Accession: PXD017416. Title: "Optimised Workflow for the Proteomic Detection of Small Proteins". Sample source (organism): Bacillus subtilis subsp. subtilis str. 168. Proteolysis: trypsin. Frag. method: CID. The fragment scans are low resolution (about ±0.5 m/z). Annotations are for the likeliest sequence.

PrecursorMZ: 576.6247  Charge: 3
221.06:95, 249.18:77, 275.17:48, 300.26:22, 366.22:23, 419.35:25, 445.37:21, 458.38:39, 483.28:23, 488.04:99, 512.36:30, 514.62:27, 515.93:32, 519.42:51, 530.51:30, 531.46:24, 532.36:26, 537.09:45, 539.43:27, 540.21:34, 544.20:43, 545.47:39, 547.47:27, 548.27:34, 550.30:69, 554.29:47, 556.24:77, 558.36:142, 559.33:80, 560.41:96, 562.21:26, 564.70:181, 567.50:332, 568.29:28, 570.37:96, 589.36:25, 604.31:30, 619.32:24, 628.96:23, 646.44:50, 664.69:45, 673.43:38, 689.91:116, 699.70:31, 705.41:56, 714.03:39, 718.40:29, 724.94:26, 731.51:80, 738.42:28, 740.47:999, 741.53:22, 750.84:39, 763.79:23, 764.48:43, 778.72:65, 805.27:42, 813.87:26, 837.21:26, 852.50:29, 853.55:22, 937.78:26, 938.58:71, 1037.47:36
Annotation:
* 221.06 = a2
* 249.18 = b2
* 275.17 = y2
* 458.38 = y8++
* 488.04 = y13-H2O+++
* 515.93 = y9++
* 560.41 = y5
* 589.36 = y10++
* 646.44 = y11++
* 673.43 = y6
* 689.91 = y12++
* 731.51 = y13-H2O++
* 740.47 = y13++
Putative peptide: TFTSNFDNQIGLDKK
Estimated probability: 99%
Calculated monoisotopic mass: 1726.8526 Da | Backbone bonds with an ion: 9 of 14 | Source protein: Uncharacterized metallophosphoesterase-like protein YydB (yydB, Q45600) | Protein positions: 353-367 | Protein's organism: Bacillus subtilis | Precursor neutral mass: 1726.852 Da